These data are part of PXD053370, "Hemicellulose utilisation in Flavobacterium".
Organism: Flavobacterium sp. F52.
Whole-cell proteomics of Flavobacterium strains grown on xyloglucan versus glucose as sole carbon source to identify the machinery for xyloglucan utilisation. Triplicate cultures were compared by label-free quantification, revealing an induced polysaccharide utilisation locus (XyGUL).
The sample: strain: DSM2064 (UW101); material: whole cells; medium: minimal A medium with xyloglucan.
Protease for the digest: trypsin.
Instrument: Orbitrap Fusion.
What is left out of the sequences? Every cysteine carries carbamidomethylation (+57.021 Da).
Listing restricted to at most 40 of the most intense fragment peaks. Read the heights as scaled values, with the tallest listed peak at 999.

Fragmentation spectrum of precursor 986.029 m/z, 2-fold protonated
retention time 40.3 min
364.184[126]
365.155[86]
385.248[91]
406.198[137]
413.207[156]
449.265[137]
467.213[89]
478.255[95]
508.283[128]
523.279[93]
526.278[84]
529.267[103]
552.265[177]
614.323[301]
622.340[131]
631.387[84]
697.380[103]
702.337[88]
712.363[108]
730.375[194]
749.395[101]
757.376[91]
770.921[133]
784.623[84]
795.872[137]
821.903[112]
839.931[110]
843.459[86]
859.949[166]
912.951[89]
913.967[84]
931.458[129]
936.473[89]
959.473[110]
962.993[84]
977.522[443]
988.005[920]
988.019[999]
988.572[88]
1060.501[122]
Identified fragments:
770.921 y13++
730.375 b6
843.459 b7
413.207 b4-H2O
526.278 b5-H2O
712.363 b6-H2O
977.522 parent-NH3++
Peptide: ESLTLWITDDANKVPIR
Chance of being right: 0.60